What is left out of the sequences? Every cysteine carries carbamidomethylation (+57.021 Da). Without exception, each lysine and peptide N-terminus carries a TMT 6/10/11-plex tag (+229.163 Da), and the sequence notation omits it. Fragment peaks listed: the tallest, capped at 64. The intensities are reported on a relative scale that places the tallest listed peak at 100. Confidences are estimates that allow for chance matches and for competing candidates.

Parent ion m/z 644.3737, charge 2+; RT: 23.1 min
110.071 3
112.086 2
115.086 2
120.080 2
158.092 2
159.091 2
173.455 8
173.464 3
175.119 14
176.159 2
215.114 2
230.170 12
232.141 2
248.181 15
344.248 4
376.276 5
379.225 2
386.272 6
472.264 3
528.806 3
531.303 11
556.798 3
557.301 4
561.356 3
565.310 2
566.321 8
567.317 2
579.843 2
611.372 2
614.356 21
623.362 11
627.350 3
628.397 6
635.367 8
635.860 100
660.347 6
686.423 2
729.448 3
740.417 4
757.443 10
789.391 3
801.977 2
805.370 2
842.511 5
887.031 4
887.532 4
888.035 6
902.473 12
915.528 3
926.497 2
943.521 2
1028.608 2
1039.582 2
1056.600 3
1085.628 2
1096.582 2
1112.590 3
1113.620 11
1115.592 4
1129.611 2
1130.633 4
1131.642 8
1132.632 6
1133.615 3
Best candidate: RLEEWLGR
Probability: 99%
Mods: only the fixed ones
Molecular formula: C55[13C]4H95N16[15N]O15
Intensity explained: 60%
Backbone bonds with an ion: 7 of 7
Protein's organism: Homo sapiens
Measured neutral mass: 1286.733 Da
Stretches of unproven order: none
Ion assignments:
175.119: y1
232.141: y2
531.303: y4
660.347: y5
789.391: y6
902.473: y7
386.272: b1
628.397: b3
757.443: b4
379.225: b4^2+
943.521: b5
472.264: b5^2+
1056.600: b6
528.806: b6^2+
1113.620: b7
158.092: y1-17
215.114: y2-17
611.372: b3-17
740.417: b4-17
926.497: b5-17
1039.582: b6-17
729.448: a4
915.528: a5
1028.608: a6
1085.628: a7
635.367: p-18^2+
635.860: p-17^2+
112.086: Imm-R-17
159.091: Imm-W
230.170: intact tag

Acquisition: Source organism: Homo sapiens. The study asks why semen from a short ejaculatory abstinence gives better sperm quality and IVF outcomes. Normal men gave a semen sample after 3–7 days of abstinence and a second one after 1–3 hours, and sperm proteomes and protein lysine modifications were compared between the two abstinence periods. Recorded for this sample: material: sperm from semen; clinical group: normal. Digest: trypsin. Precursors were fragmented using HCD; instrument: Orbitrap Fusion.